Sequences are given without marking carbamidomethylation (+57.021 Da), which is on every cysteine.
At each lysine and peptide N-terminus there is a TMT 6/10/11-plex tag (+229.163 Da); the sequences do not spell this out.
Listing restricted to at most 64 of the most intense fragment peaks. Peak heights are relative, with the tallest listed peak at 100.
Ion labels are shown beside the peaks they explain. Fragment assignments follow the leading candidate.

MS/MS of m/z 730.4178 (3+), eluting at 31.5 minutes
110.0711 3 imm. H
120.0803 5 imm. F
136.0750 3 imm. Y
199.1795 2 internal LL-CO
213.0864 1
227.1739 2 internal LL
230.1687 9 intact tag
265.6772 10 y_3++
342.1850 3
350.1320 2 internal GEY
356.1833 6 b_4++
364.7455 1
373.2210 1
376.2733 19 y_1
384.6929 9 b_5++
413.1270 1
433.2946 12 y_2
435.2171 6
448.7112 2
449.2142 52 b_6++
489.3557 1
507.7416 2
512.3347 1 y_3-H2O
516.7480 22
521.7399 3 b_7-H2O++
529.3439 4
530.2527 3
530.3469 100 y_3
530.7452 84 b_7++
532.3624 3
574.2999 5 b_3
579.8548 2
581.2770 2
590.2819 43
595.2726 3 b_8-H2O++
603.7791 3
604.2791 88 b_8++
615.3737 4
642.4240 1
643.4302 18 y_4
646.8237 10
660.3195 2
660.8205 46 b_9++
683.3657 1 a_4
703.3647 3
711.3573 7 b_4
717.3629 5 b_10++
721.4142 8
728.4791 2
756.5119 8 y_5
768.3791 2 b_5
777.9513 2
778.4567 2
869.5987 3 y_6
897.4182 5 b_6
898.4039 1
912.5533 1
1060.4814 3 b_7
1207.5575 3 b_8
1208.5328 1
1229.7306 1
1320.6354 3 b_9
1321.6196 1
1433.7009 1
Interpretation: TNEHGEYFLLLLPGK [99%]
Formula: C97[13C]8H163N21[15N]2O27
Theoretical neutral mass: 2188.2298 Da
Explained intensity: 78%
Bond coverage: 12 of 14
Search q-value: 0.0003
Protein's organism: Gallus gallus
Residues whose order the peaks leave open: T1-E3

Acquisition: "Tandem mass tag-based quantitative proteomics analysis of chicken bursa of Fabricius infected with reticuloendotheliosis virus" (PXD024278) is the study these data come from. Taxon: Gallus gallus. Recorded for this sample: strain: specific-pathogen-free chicken; material: bursa of Fabricius; fraction: 8. Peptides were produced with trypsin as the protease. The spectra come from Q Exactive Plus, and fragmentation was by HCD.